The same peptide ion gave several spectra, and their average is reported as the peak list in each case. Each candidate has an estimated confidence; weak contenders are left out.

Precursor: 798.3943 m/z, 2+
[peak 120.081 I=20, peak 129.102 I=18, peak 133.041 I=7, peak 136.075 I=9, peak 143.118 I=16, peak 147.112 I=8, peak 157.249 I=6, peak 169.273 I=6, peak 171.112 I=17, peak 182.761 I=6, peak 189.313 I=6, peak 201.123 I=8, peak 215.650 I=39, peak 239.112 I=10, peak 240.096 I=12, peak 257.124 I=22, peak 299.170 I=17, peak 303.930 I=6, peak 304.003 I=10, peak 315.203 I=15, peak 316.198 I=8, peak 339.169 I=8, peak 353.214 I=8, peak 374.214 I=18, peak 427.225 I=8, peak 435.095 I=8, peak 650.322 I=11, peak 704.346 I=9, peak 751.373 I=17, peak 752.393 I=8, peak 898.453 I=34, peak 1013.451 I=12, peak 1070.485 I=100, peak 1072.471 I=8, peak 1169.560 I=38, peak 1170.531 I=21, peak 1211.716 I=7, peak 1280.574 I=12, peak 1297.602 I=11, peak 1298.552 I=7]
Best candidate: GLQQVGDFTFEGAAR
Confidence in the match: 99%
PTMs: none
Calculated mass: 1594.7740 Da
Matched intensity: 60%
Protein's organism: Escherichia coli
Order not shown by the fragments: G1-L2, F10-E11, G12-R15
Labelled peaks: 374.21: y4; 650.32: y6; 751.37: y7; 898.45: y8; 1013.45: y9; 1070.49: y10; 1169.56: y11; 1297.60: y12; 171.11: b2; 299.17: b3; 427.23: b4; 1280.57: y12-NH3; 704.35: y13-H2O 2+; 143.12: a2; 257.12: internal-QQ; 120.08: Imm-F

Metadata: Material from Escherichia coli was analysed. Acquired with HCD fragmentation.